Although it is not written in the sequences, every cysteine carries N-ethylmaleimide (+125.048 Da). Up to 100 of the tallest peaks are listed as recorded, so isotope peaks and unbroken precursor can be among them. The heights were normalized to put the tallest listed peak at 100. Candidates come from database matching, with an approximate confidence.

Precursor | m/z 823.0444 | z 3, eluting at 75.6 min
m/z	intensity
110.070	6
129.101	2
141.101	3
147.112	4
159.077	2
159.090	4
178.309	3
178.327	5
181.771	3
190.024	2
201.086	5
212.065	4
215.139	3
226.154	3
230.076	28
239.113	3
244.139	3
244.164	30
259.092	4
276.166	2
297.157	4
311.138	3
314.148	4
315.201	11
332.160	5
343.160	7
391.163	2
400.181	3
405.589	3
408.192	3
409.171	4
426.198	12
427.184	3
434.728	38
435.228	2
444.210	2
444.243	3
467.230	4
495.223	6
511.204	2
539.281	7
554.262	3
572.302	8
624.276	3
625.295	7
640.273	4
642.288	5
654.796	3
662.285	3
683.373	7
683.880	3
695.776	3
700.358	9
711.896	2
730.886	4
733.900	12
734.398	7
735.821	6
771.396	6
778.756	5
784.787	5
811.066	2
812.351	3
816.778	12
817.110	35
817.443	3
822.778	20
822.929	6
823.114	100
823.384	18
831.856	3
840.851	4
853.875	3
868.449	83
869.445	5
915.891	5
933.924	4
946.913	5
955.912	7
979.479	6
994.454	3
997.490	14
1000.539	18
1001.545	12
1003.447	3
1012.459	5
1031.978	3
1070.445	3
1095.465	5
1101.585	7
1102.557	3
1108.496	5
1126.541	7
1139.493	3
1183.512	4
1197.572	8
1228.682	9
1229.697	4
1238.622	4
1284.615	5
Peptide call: DNLTLWTSDLSAEEPAQQEAPK plus an aluminium ion in place of three protons (+23.958 Da), site not determined
Est. probability: 90%
Labelled peaks: 129.101 -> y1-H2O | 147.112 -> y1 | 159.077 -> internal SA | 159.090 -> Imm-W | 201.086 -> internal AE | 212.065 -> b2-H2O | 215.139 -> internal LT | 226.154 -> y2-H2O | 230.076 -> b2 | 244.164 -> y2 | 259.092 -> internal EE | 297.157 -> internal PAQ | 315.201 -> y3 | 343.160 -> b3 | 426.198 -> b4-H2O | 427.184 -> b4-NH3 | 434.728 -> y8 2+ | 435.228 -> y8 2+ isotope | 444.210 -> b4 | 444.243 -> y4 | 539.281 -> b5-H2O | 572.302 -> y5 | 625.295 -> internal PAQQEA | 700.358 -> y6 | 771.396 -> y7 | 812.351 -> y15 2+ | 853.875 -> y16-H2O 2+ | 868.449 -> y8 | 869.445 -> y8 isotope | 946.913 -> y17-H2O 2+ | 955.912 -> y17 2+ | 979.479 -> y9-H2O | 997.490 -> y9 | 1003.447 -> y18-H2O 2+ | 1012.459 -> y18 2+ | 1070.445 -> b9 | 1126.541 -> y10 | 1183.512 -> b10 | 1197.572 -> y11 | 1284.615 -> y12

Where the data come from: The study covers Yarrowia lipolytica and Rhodotorula toruloides. Experimental condition: strain: IFO0880; material: cells; method: label-free data-dependent acquisition, Orbitrap Fusion Lumos. Protease used: trypsin. Fragmentation = HCD.